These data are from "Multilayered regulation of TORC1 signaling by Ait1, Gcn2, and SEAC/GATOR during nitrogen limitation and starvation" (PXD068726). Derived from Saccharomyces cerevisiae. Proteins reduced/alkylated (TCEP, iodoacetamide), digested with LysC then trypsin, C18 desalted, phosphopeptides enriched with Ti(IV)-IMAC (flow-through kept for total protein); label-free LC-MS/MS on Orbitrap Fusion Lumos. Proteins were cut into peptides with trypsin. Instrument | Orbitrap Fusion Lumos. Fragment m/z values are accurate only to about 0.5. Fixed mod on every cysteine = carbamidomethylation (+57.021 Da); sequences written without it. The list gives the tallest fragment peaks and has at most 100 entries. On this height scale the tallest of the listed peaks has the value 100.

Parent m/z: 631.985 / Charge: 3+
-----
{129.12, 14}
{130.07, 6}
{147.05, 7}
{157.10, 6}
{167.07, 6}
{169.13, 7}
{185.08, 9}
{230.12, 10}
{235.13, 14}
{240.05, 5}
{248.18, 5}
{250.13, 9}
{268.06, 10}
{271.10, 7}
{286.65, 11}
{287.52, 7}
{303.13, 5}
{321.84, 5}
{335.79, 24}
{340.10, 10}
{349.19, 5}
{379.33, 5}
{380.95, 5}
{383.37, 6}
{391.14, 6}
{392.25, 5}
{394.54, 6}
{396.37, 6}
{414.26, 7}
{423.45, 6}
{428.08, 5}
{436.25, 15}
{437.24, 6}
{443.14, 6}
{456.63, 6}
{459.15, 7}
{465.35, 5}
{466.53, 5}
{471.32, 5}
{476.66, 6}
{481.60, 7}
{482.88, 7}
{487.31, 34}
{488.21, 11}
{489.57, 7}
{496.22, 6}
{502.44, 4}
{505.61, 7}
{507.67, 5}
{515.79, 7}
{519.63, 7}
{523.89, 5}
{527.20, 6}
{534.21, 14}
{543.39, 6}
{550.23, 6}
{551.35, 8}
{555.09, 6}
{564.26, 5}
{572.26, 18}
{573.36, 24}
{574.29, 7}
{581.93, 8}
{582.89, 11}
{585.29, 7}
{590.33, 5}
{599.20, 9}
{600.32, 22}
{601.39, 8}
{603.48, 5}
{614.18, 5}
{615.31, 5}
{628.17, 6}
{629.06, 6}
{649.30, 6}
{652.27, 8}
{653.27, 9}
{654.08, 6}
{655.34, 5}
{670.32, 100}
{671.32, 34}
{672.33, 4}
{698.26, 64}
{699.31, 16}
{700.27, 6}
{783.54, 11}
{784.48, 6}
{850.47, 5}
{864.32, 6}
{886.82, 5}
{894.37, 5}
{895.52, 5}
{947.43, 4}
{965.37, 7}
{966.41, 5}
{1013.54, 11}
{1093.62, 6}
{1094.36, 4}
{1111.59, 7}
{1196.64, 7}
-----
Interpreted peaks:
147.05	y1
248.18	y2
436.25	y4
573.36	y5
670.32	y6
335.79	y6++
783.54	y7
1196.64	y11
655.34	y12++
271.10	b2
585.29	b4
698.26	b5
1111.59	b9
230.12	y2-H2O
340.10	b3-H3PO4
600.32	b5-H3PO4
1013.54	b9-H3PO4
129.12	a1 or y1-H2O
487.31	b4-H3PO4 or b12+++
653.27	y6-NH3 or b11-NH3++
437.24	y4 isotope
574.29	y5 isotope
601.39	b5-H3PO4 isotope
671.32	y6 isotope
699.31	b5 isotope
Proposed peptide: RNS(+79.97)FIPSTQIPHSTTK [99%]
Molecular formula: C79H129N24O28P
Calculated monoisotopic mass: 1892.9146 Da
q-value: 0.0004
Source protein: Transcriptional regulatory protein TOD6 (TOD6, P34219)
Residues: 278-293
Precursor neutral mass: 1892.933 Da